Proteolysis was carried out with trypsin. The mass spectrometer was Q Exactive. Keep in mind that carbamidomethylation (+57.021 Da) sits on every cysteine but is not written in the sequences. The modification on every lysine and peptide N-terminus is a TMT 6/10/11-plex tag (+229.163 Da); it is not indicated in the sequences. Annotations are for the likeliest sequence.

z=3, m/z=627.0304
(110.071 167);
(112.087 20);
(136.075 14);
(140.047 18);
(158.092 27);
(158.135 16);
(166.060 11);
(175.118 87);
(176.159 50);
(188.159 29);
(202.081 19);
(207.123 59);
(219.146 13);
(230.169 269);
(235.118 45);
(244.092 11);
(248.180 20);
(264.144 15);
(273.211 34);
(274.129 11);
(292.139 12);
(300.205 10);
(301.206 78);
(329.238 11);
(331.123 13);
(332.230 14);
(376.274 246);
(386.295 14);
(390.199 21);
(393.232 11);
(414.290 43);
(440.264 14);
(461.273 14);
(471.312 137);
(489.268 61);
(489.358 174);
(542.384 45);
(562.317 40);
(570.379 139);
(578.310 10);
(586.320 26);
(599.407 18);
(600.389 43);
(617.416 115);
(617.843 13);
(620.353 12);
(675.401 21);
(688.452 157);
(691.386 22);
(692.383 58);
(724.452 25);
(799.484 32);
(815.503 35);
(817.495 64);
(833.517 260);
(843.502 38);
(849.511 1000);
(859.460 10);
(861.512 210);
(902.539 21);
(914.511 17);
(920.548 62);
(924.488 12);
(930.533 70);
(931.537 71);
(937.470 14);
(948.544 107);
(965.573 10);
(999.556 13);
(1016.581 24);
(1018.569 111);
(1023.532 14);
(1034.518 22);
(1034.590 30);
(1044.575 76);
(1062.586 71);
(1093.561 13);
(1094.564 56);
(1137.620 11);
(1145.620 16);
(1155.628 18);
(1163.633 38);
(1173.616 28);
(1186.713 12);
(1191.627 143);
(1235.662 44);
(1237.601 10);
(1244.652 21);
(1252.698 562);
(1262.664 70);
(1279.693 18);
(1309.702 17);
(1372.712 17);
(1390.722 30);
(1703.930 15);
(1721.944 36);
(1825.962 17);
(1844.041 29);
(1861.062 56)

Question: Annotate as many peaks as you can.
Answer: {"y1 +K": 376.274, "y2 +L": 489.358, "y3 +Q": 617.416, "y4 +A": 688.452, "y5 +E": 817.495, "y6 +N": 931.537, "y7 +S": 1018.569, "y8 +H": 1155.628, "y10 +GP": 1309.702, "y12+++ +GV": 489.268, "b1 +A": 301.206, "b2 +I": 414.290, "b3 +G": 471.312, "b4 +V": 570.379, "b6 +GP": 724.452, "b7 +H": 861.512, "b8 +S": 948.544, "b9 +N": 1062.586, "b10 +E": 1191.627, "b11 +A": 1262.664, "b12 +Q": 1390.722, "y3-H2O": 599.407, "y3-NH3": 600.389, "y5-H2O": 799.484, "y6-NH3": 914.511, "y8-H2O": 1137.620, "y9-NH3": 1235.662, "y9-H2O++": 617.843, "b7-H2O": 843.502, "b8-H2O": 930.533, "b9-H2O": 1044.575, "b10-H2O": 1173.616, "b11-H2O": 1244.652, "b12-H2O": 1372.712, "a1": 273.211, "a2": 386.295, "a4": 542.384, "a7": 833.517, "a8": 920.548, "a9": 1034.590, "a10": 1163.633, "internal SN": 202.081, "internal PH-CO": 207.123, "internal PH": 235.118, "internal NE": 244.092, "internal GPH": 292.139, "internal SNE": 331.123, "immonium H": 110.071, "intact tag": 230.169}

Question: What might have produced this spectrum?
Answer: AIGVGPHSNEAQLK
Estimated confidence: confident